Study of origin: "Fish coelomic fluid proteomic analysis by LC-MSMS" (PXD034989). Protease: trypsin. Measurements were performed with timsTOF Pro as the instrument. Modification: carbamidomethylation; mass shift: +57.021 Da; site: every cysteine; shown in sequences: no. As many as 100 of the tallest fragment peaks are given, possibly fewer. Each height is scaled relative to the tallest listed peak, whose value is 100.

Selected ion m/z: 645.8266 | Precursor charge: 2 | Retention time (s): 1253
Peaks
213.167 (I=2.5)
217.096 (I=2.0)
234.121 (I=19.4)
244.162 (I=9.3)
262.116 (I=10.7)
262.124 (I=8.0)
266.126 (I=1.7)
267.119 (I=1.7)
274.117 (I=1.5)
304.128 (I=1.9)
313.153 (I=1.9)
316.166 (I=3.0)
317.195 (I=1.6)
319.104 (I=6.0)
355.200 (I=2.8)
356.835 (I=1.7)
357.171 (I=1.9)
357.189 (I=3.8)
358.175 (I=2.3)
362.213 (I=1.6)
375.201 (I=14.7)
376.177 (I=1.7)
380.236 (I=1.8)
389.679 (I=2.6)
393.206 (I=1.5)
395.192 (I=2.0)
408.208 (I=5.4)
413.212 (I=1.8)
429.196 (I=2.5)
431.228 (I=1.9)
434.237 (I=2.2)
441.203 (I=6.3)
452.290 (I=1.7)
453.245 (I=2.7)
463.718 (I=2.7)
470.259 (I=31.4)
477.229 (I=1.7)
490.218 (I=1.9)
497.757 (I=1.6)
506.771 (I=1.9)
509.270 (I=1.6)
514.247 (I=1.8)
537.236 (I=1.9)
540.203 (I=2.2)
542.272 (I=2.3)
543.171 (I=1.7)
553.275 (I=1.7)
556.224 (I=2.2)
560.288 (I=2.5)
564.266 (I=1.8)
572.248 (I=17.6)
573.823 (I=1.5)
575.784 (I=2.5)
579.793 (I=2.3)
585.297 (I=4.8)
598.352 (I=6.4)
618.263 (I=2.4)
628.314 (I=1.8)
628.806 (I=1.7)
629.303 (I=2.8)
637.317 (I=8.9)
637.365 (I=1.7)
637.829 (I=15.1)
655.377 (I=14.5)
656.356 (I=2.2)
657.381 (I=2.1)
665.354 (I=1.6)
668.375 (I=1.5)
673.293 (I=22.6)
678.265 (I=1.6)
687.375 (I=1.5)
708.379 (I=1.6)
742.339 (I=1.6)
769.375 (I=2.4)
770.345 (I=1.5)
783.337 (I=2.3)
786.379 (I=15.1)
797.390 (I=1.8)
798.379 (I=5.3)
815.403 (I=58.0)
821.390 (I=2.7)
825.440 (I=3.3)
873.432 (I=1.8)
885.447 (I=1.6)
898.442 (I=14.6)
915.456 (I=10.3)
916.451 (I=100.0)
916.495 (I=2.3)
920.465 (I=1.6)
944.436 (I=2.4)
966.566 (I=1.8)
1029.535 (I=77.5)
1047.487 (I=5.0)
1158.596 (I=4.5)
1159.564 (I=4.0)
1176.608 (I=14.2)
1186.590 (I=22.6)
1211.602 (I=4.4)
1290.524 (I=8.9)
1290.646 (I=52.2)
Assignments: y2 (244.162); y4 (470.259); y5 (598.352); y6 (655.377); y7 (815.403); y7++ (408.208); y8 (916.451); y9 (1029.535); y10 (1176.608); b2 (262.116); b3 (375.201); b7 (821.390); b9 (1047.487); y3-H2O (355.200); y6-H2O (637.365); y7-H2O (797.390); y7-NH3 (798.379); y8-H2O (898.442); y10-H2O (1158.596); y10-NH3 (1159.564); y10-H2O++ (579.793); b3-H2O (357.189); b3-NH3 (358.175); b5-H2O (618.263); b10-NH3++ (564.266); a2 (234.121); parent-NH3++ (637.317); parent (1290.646); internal TCG (319.104)
Assignment: NFLTCGKPEPK (confidence 99%)
Elemental formula: C57H91N15O17S
Matched intensity: 66%
Bonds covered: 8 of 10
Protein match: trypsin (LOC113057136, A0A6P6L670)
Precursor neutral mass: 1289.639 Da
Order not fixed by the main ion series: P8-E9, P10-K11